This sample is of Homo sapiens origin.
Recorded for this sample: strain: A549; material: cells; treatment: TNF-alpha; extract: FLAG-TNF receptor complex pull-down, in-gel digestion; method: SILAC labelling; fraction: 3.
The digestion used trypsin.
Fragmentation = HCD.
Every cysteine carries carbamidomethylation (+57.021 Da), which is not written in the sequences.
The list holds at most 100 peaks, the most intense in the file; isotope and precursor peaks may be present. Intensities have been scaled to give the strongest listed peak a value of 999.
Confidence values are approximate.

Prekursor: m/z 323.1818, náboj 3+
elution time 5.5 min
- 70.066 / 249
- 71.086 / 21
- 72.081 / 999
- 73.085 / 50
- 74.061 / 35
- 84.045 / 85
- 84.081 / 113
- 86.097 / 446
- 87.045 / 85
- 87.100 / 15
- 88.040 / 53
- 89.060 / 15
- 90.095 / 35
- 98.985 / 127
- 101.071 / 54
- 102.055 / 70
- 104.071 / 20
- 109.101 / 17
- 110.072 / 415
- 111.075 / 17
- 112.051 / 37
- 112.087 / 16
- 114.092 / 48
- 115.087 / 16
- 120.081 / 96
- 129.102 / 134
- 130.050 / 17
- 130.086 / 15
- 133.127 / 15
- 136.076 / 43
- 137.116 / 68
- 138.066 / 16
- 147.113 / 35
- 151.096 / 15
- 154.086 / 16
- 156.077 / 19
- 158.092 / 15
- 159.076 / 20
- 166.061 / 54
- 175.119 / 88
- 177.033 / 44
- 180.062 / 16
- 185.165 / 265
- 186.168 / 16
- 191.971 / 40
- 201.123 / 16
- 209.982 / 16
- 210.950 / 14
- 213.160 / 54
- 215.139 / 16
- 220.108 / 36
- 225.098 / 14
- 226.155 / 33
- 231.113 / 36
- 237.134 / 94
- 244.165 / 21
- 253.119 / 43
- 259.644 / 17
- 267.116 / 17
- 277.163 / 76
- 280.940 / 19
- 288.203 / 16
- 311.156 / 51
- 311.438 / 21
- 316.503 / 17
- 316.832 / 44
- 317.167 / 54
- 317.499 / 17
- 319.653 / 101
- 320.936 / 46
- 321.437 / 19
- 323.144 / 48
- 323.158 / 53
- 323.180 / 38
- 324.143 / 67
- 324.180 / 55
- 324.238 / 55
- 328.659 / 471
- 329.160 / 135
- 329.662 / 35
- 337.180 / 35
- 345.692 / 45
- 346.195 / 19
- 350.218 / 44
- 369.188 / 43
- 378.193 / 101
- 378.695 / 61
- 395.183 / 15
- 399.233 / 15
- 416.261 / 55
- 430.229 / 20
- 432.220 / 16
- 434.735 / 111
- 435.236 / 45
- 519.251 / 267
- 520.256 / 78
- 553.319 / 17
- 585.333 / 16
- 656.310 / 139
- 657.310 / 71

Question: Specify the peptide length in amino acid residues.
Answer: 8 amino acid residues.

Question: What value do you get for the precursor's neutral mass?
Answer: A neutral mass of 966.524 Da follows from (m/z − 1.00728) × 3.

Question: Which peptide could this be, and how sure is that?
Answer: VLVHSQER
Confidence: 99%

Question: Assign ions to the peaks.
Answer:
y1 175.12
y3 432.22
y4 519.25
y5 656.31
y5^2+ 328.66
y6^2+ 378.19
y7^2+ 434.74
b2 213.16
y1-NH3 158.09
y5-H2O^2+ 319.65
y6-H2O^2+ 369.19
a2 185.17
p^3+ 323.18
internal-HS 225.10
internal-VH 237.13
internal-LVH 350.22
imm(V) 72.08
imm(E-H2O) 84.05
imm(L/I) 86.10
imm(Q) 101.07
imm(E) 102.06
imm(H) 110.07
imm(R-NH3) 112.09
imm(V) iso1 73.09
imm(L/I) iso1 87.10
imm(H) iso1 111.08
a2 iso1 186.17
y5^2+ iso1 329.16
y5^2+ iso2 329.66
y6^2+ iso1 378.70
y7^2+ iso1 435.24
y4 iso1 520.26
y5 iso1 657.31

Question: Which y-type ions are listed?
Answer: y1, y3, y4, y5, y6 and y7.

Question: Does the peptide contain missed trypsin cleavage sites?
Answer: None.